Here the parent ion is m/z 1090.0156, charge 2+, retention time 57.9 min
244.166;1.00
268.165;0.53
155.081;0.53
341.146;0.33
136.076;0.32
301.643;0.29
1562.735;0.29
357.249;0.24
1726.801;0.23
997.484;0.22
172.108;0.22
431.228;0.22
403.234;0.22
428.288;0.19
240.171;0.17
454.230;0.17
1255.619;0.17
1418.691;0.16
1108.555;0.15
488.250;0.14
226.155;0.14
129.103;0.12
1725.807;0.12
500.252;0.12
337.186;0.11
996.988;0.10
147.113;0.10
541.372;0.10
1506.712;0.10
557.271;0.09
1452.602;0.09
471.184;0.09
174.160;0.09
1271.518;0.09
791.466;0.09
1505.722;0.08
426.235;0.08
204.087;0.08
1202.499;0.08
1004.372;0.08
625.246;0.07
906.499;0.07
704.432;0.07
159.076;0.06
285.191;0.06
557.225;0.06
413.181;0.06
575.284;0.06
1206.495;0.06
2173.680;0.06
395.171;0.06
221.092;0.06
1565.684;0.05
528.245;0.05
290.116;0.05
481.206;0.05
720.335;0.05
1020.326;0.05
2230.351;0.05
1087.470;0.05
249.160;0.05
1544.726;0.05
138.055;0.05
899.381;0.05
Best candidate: DAPGLYGSYFSDDSYIALPK (confidence 0.99)
PTMs: none
Chemical formula: C101H143N21O33
Theoretical neutral mass: 2178.0157 Da
Intensity explained: 68%
Cleavages seen: 16 of 19
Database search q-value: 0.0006
Measured neutral mass: 2178.017 Da
Cleavage: one end was not made by the enzyme
Fragment assignments: 129.103 y1-H2O+, 136.076 immonium Y, 147.113 y1+, 155.081 PG internal, 159.076 a2+, 221.092 YG internal, 226.155 y2-H2O+, 244.166 y2+, 268.165 PGL internal, 341.146 b4+, 357.249 y3+, 426.235 a5+, 428.288 y4+, 431.228 PGLY internal, 454.230 b5+, 488.250 PGLYG internal, 541.372 y5+, 575.284 PGLYGS internal, 704.432 y6+, 791.466 y7+, 906.499 y8+, 996.988 y18++, 997.484 y18++ M+1, 1108.555 y10+, 1255.619 y11+, 1418.691 y12+, 1505.722 y13+, 1544.726 y14-H2O+, 1562.735 y14+, 1725.807 y15+, 1726.801 y15+ M+1

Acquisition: This one is from Xenopus laevis. Protein digestion was performed with trypsin. How were the spectra acquired? On Q Exactive HF-X, using HCD.